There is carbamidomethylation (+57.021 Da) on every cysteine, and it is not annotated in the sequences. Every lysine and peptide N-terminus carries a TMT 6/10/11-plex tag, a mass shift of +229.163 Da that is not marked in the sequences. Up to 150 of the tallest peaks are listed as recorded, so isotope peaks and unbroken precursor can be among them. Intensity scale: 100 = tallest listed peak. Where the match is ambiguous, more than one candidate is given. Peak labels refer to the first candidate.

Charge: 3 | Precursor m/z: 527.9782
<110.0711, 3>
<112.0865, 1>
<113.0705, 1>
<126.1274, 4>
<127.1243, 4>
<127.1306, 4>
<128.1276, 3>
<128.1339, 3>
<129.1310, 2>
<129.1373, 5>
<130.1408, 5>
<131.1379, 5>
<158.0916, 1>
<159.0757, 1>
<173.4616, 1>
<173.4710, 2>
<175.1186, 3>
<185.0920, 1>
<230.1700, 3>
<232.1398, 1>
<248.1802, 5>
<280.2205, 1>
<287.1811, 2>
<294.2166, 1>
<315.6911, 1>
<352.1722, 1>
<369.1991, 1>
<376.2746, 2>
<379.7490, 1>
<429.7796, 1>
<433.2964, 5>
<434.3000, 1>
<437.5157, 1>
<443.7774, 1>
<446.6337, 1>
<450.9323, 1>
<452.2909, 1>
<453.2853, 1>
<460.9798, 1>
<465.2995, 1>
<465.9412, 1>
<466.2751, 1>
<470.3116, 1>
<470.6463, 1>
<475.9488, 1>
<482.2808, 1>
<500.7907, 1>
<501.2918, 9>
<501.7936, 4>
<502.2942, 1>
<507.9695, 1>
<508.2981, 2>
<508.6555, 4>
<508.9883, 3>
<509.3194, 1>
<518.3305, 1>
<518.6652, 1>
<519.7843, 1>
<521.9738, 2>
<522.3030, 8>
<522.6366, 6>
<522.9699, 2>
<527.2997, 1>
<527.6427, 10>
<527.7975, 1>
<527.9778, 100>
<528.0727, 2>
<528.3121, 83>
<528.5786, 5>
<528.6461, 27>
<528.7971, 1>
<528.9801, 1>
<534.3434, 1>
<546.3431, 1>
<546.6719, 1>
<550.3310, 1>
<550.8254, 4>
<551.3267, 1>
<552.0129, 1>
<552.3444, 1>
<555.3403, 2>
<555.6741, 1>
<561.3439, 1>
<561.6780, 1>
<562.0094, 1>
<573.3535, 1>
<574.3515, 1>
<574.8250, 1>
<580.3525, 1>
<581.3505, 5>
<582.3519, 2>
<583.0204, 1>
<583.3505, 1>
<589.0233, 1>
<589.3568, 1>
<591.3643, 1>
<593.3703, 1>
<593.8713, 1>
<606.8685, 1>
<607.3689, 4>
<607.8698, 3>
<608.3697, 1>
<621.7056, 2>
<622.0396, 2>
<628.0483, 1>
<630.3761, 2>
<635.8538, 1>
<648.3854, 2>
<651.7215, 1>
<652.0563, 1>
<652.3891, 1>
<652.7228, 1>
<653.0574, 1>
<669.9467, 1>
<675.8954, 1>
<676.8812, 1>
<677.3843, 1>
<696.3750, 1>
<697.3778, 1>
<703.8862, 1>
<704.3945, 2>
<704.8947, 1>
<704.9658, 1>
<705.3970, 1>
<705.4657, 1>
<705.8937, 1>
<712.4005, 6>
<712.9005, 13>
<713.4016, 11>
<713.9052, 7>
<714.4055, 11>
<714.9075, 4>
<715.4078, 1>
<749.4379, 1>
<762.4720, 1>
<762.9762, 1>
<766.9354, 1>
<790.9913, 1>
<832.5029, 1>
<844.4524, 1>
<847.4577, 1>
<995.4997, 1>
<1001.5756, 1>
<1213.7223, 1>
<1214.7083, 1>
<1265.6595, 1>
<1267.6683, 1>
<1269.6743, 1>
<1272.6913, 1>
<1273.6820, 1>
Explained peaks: 175.1186 y1 +R; 232.1398 y2 +G; 369.1991 y3 +H; 482.2808 y4 +L; 581.3505 y5 +V; 696.3750 y6 +D; 995.4997 y9 +GNQ; 294.2166 b1²⁺ +K; 379.7490 b3²⁺ +GN; 443.7774 b4²⁺ +Q; 1001.5756 b5 +D; 501.2918 b5²⁺; 550.8254 b6²⁺ +V; 1213.7223 b7 +L; 607.3689 b7²⁺; 675.8954 b8²⁺ +H; 158.0916 y1-NH3; 352.1722 y3-NH3; 521.9738 precursor-H2O³⁺; 522.3030 precursor-NH3³⁺; 527.9778 precursor³⁺; 110.0711 H immonium; 112.0865 R-NH3 immonium; 230.1700 tag ion; 126.1274 reporter; 127.1243 reporter; 127.1306 reporter; 128.1276 reporter; 128.1339 reporter; 129.1310 reporter; 129.1373 reporter; 130.1408 reporter; 131.1379 reporter; 501.7936 b5²⁺ 13C; 502.2942 b5²⁺ 13C2; 522.6366 precursor-NH3³⁺ 13C; 522.9699 precursor-NH3³⁺ 13C2; 528.3121 precursor³⁺ 13C; 528.6461 precursor³⁺ 13C2; 528.9801 precursor³⁺ 13C3; 551.3267 b6²⁺ 13C; 582.3519 y5 13C; 583.3505 y5 13C2; 607.8698 b7²⁺ 13C; 608.3697 b7²⁺ 13C2; 697.3778 y6 13C
Interpretation: KGNQDVLHGR - 99%
Chemical formula: C62[13C]8H118N20[15N]2O19; Monoisotopic mass: 1580.9153 Da; Mass error: -1.6 ppm; Matched intensity: 65%; Backbone bonds with an ion: 8 of 9; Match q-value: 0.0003; Species: Chaetomium thermophilum; Residues the ladder does not order: G2-N3

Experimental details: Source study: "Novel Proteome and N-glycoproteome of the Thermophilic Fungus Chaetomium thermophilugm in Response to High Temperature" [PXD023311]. The sample was sourced from Thermochaetoides thermophila. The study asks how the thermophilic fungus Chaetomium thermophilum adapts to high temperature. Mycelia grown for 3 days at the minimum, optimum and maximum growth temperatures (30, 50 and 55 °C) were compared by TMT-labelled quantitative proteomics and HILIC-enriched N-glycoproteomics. Sample conditions: strain: CGMCC 3.17990; material: mycelium; medium: CCM medium; time: 3 days growth; temperature: 30, 50 and 55 °C mixed in one TMT set; fraction: 13. Proteins were proteolysed with trypsin. Instrument: Q Exactive Plus, HCD.